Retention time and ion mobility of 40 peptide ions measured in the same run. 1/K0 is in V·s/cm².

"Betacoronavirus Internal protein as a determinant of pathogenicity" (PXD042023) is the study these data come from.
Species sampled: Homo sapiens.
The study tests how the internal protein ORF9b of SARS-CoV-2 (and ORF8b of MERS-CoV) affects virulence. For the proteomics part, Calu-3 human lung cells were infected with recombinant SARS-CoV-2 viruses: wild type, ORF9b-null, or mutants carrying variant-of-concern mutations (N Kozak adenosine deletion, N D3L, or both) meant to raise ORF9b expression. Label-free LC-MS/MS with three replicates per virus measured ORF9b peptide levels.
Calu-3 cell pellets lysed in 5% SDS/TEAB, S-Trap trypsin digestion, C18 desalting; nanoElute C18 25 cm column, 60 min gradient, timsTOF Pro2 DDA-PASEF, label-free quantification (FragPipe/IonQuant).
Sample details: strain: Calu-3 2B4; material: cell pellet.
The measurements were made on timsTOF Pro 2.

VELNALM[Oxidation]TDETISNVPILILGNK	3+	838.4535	53.0	1.063
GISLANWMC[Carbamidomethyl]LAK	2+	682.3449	48.1	1.005
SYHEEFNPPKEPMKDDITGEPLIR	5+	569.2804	35.1	0.884
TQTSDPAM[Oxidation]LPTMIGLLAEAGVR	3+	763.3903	54.0	1.031
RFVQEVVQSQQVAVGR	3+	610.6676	28.0	0.876
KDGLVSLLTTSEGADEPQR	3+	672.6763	37.7	0.866
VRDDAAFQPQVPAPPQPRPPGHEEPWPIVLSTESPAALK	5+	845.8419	44.1	1.055
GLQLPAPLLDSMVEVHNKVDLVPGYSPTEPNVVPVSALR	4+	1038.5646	52.9	1.158
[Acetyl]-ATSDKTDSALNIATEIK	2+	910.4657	41.9	1.172
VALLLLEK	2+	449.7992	40.6	0.818
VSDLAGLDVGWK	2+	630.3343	41.3	0.929
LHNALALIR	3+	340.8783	27.1	0.729
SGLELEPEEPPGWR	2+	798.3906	40.0	1.035
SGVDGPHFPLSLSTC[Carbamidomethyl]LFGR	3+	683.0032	48.3	0.876
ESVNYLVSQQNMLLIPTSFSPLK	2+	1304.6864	53.7	1.364
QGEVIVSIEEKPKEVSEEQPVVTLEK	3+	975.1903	37.8	1.096
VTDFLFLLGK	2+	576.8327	52.0	0.903
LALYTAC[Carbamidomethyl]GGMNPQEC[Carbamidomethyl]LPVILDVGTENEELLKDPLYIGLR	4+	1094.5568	55.9	1.169
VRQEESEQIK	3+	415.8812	8.0	0.732
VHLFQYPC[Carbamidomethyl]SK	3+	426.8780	26.6	0.715
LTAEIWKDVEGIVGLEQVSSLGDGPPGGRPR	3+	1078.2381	51.6	1.229
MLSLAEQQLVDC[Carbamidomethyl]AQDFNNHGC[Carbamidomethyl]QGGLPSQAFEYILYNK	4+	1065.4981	52.2	1.050
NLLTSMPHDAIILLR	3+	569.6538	47.9	0.849
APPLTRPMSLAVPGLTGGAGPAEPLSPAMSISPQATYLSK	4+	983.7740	50.4	1.136
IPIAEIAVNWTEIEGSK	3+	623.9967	50.3	0.869
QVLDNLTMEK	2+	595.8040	30.8	0.910
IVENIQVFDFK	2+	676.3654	43.6	0.986
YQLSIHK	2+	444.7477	16.6	0.778
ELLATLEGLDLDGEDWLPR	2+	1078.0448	55.5	1.213
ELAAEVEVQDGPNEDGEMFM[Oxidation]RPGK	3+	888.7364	36.4	1.038
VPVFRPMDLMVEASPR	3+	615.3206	44.5	0.936
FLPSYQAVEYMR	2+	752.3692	40.7	1.004
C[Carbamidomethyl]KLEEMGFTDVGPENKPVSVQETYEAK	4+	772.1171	36.0	1.011
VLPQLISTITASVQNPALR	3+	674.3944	51.9	0.949
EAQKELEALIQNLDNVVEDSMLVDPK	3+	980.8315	58.4	1.103
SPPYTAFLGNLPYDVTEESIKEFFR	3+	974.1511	56.5	1.018
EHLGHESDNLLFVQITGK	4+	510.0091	37.8	0.832
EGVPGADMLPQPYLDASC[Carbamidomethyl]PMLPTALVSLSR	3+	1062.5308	55.4	1.095
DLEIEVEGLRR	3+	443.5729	35.5	0.783
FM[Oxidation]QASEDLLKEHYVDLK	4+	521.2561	35.2	0.823